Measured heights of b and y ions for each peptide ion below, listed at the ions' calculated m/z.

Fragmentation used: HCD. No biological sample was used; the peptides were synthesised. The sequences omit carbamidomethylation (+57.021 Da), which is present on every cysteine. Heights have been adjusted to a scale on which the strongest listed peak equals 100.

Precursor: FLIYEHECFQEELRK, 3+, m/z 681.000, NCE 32
- 1504.685 [2] = y11
- 1375.642 [7] = y10
- 1238.583 [21] = y9
- 1109.541 [22] = y8
- 949.510 [10] = y7
- 947.462 [19] = y14^2
- 932.451 [1] = b7
- 890.920 [100] = y13^2
- 834.378 [74] = y12^2
- 802.442 [13] = y6
- 752.846 [23] = y11^2
- 688.325 [51] = y10^2
- 674.383 [17] = y5
- 619.795 [4] = y9^2
- 545.341 [10] = y4
- 416.298 [14] = y3
- 374.244 [4] = b3
- 303.214 [5] = y2
- 261.160 [57] = b2
- 147.113 [3] = y1

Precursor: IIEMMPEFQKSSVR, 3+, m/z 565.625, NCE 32
- 1208.609 [5] = y10
- 1077.569 [75] = y9
- 851.473 [14] = y7
- 791.392 [5] = y13^2
- 734.850 [32] = y12^2
- 704.405 [11] = y6
- 670.328 [10] = y11^2
- 604.808 [29] = y10^2
- 576.346 [11] = y5
- 539.288 [100] = y9^2
- 490.762 [4] = y8^2
- 448.251 [10] = y4
- 356.218 [10] = b3
- 227.175 [18] = b2
- 175.119 [11] = y1

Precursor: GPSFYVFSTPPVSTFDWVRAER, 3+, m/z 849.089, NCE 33
- 1559.797 [2] = y13
- 1462.744 [2] = y12
- 1266.623 [2] = y10
- 1196.092 [6] = y20^2
- 1179.591 [2] = y9
- 1152.576 [7] = y19^2
- 1079.042 [31] = y18^2
- 997.510 [58] = y17^2
- 947.976 [98] = y16^2
- 931.474 [3] = y7
- 874.442 [55] = y15^2
- 830.926 [25] = y14^2
- 816.448 [31] = y6
- 798.382 [2] = b7
- 780.402 [100] = y13^2
- 731.875 [10] = y12^2
- 683.349 [2] = y11^2
- 651.314 [7] = b6
- 633.815 [2] = y10^2
- 590.299 [1] = y9^2
- 552.245 [8] = b5
- 531.300 [2] = y4
- 408.727 [9] = y6^2
- 389.182 [10] = b4
- 375.199 [5] = y3
- 304.162 [3] = y2
- 242.114 [28] = b3
- 175.119 [23] = y1
- 155.081 [20] = b2

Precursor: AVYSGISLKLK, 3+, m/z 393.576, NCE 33
- 1008.609 [4] = y9
- 845.545 [85] = y8
- 758.513 [70] = y7
- 701.492 [12] = y6
- 588.408 [100] = y5
- 501.376 [22] = y4
- 423.276 [15] = y8^2
- 388.292 [39] = y3
- 379.760 [9] = y7^2
- 294.708 [4] = y5^2
- 260.197 [41] = y2
- 171.113 [43] = b2
- 147.113 [53] = y1